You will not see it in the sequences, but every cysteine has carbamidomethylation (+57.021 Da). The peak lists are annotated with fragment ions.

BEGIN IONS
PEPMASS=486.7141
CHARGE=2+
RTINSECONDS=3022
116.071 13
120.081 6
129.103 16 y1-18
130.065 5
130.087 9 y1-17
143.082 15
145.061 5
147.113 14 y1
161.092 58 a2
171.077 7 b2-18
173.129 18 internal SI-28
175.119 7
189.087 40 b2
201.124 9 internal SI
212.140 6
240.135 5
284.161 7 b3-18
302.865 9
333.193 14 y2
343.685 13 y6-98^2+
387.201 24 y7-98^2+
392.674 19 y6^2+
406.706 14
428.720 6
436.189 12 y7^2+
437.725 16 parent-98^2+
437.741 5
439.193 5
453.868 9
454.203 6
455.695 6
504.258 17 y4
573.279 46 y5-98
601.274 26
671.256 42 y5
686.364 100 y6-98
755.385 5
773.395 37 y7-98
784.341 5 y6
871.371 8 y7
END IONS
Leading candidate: TSIS[Phospho]GNWK (confident, 99%)
Mods: phosphorylation on S4; Precursor error: +2.3 ppm; Matched intensity: 78%; Bond coverage: 6 of 7; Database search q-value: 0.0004; Precursor neutral mass: 971.414 Da

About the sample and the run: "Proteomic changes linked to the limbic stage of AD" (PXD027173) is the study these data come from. Sample source (organism): Homo sapiens. The digestion used trypsin. Fragmentation by HCD; spectra measured on Q Exactive HF.